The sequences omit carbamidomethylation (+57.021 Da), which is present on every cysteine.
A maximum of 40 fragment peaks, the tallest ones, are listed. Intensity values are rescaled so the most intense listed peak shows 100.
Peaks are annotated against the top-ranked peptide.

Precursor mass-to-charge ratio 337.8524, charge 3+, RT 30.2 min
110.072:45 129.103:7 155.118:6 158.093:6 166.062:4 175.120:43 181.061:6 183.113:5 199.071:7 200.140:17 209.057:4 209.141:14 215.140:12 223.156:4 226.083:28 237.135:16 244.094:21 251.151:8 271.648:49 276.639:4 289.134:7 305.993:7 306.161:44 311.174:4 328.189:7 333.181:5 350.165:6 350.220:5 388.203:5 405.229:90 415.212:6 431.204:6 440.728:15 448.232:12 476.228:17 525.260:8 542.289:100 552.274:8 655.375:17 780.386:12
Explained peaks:
175.120  y1 +R
306.161  y2 +M
405.229  y3 +V
542.289  y4 +H
271.648  y4 2+
655.375  y5 +I
328.189  y5 2+
158.093  y1-NH3
289.134  y2-NH3
388.203  y3-NH3
525.260  y4-NH3
440.728  y7-H2O 2+
215.140  a2
209.141  internal-HV-CO
223.156  internal-IH-CO
226.083  internal-EN-H2O
237.135  internal-HV
244.094  internal-EN
251.151  internal-IH
350.220  internal-IHV
110.072  imm(H)
Hits:
  IENIHVMR (secure)
Calculated mass: 1010.5331 Da
Precursor mass error: +2.2 ppm
Intensity explained: 79%
Observed mass: 1010.535 Da

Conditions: The material is from Homo sapiens. Acquired with HCD fragmentation.